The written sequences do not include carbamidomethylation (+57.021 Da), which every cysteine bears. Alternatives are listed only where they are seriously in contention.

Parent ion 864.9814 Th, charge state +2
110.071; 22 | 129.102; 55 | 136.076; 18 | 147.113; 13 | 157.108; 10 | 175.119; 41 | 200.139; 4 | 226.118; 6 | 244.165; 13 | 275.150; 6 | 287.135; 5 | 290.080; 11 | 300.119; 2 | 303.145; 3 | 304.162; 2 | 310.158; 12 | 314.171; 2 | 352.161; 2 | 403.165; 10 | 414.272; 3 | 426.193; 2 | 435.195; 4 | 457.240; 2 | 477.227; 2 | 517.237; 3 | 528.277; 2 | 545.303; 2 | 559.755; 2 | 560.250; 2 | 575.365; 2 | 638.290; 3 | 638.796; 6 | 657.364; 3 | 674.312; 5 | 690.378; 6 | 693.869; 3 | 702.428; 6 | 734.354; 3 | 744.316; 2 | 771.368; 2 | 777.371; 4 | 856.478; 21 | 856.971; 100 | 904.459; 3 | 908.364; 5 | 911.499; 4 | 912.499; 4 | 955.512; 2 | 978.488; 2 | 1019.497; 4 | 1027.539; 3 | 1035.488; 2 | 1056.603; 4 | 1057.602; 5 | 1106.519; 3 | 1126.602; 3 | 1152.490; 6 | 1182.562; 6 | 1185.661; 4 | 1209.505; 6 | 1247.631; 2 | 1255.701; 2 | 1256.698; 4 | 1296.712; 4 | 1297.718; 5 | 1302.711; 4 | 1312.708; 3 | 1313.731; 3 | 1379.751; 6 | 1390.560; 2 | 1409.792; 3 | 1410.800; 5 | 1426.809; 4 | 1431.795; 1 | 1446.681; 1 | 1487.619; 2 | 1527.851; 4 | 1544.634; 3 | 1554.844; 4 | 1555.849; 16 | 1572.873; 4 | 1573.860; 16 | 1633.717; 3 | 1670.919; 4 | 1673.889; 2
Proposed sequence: RYIGIVK[Biotin]QAGLER (90%)
PTMs: biotinylation on K7
Calculated monoisotopic mass: 1727.9505 Da
Explained intensity: 22%
Bonds covered: 10 of 12
Precursor neutral mass: 1727.948 Da
Fragment assignments:
  136.08 Y immonium
  157.11 y(1)-H2O+
  175.12 y(1)+
  287.14 y(2)-NH3+
  303.15 b(2)-NH3+
  304.16 y(2)+
  457.24 y(4)-NH3+
  528.28 y(5)-NH3+
  545.30 y(5)+
  702.43 b(6)+
  1027.54 y(7)+
  1056.60 b(7)+
  1057.60 b(7)+ iso1
  1126.60 y(8)+
  1255.70 b(9)+
  1296.71 y(10)+
  1297.72 y(10)+ iso1
  1312.71 b(10)+
  1409.79 y(11)+
  1410.80 y(11)+ iso1
  1554.84 b(12)+

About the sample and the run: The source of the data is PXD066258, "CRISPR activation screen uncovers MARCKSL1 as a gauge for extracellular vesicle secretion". Taxon: Homo sapiens. Peptides were produced with trypsin as the protease. The technique used to fragment the peptides was HCD.